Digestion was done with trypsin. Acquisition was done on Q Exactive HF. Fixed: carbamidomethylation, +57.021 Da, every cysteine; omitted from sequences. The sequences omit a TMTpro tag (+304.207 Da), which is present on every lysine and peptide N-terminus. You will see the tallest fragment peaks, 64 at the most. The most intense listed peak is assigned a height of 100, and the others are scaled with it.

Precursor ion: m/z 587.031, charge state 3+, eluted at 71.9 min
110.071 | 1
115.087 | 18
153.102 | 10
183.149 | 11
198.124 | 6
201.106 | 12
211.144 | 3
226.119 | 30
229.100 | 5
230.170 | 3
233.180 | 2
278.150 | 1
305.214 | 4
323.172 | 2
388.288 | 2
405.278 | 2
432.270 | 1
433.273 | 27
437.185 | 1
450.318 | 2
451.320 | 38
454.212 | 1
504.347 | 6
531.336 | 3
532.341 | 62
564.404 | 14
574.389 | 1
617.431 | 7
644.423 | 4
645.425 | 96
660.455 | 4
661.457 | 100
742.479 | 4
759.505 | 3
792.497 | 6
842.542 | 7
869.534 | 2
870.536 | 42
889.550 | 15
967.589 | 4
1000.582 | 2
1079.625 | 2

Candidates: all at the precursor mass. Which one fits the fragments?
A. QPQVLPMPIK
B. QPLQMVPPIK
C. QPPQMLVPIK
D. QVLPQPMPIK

Choice D (QVLPQPMPIK).

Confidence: 0.99
Explained peaks:
mz,ion
451.320,y1
564.404,y2
661.457,y3
792.497,y4
889.550,y5
433.273,b1
532.341,b2
645.425,b3
742.479,b4
870.536,b5
967.589,b6
1000.582,y6-NH3
405.278,a1
504.347,a2
617.431,a3
842.542,a5
183.149,internal LP-CO
198.124,internal PQ-CO
201.106,internal PM-CO
211.144,internal LP
226.119,internal PQ
229.100,internal PM
323.172,internal PQP
454.212,internal PQPM
305.214,intact tag